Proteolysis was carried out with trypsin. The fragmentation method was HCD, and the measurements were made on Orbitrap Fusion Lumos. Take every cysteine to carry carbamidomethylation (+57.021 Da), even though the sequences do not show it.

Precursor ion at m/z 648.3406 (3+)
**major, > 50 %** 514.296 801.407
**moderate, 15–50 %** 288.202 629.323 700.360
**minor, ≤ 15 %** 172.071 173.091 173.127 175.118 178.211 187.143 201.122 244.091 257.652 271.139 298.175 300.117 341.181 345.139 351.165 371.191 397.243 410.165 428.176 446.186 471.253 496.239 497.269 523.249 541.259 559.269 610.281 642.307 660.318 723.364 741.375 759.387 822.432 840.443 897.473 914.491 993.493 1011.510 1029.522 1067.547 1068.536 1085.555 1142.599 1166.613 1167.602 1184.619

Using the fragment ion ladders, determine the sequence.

The precursor is at m/z 648.3406, its charge is 3+, and its neutral mass is 1942.000 Da.

Here is the y series, read from the C-terminus and starting from water plus a proton (19.018):
y1 175.118: +156.100 = R
y2 288.202: +113.084 = L/I
y4 514.296: +226.094 = a gap consistent with E + P
y5 629.323: +115.027 = D
y6 700.360: +71.037 = A
y7 801.407: +101.047 = T
y8 914.491: +113.084 = L/I
y10 1085.555: +171.064 = a gap consistent with G + N
y11 1184.619: +99.064 = V
Going from the last y ion to the whole peptide (MH+): 758.39 = an unresolved gap

b-ion ladder, read starting at the N-terminus, from a single proton (1.007):
b(n) 244.091: +243.084 = a gap consistent with D + Q, or E + N, or G + W
b(n) 345.139: +101.048 = T
b(n) 446.186: +101.047 = T
b(n) 559.269: +113.083 = L/I
b(n) 660.318: +101.049 = T
b(n) 759.387: +99.069 = V
b(n) 1029.522: +270.135 = a gap consistent with N + R
b(n) 1142.599: +113.077 = L/I

Reading, N- to C-terminus: [gap 243.084]TTLTVV[gap 171.064]LTAD[gap 226.094]LR (unresolved stretches are given as masses). I and L are not distinguished.

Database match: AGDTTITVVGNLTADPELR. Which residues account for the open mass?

AGD weighs 243.086, for the gap of 243.084.
GN weighs 171.064, for the gap of 171.064.
PE weighs 226.095, for the gap of 226.094.
The peptide's calculated mass is 1942.001 Da.

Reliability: 99%
Assigned peaks: 172.071 -> int. GN | 173.091 -> int. TA | 173.127 -> int. TV-CO | 175.118 -> y1 | 201.122 -> int. TV | 244.091 -> b3 | 257.652 -> y4(2+) | 271.139 -> int. VGN | 288.202 -> y2 | 345.139 -> b4 | 428.176 -> b5-H2O | 446.186 -> b5 | 497.269 -> y4-NH3 | 514.296 -> y4 | 541.259 -> b6-H2O | 559.269 -> b6 | 629.323 -> y5 | 642.307 -> b7-H2O | 660.318 -> b7 | 700.360 -> y6 | 741.375 -> b8-H2O | 759.387 -> b8 | 801.407 -> y7 | 840.443 -> b9-H2O | 914.491 -> y8 | 1011.510 -> b11-H2O | 1029.522 -> b11 | 1067.547 -> y10-H2O | 1068.536 -> y10-NH3 | 1085.555 -> y10 | 1142.599 -> b12 | 1166.613 -> y11-H2O | 1167.602 -> y11-NH3 | 1184.619 -> y11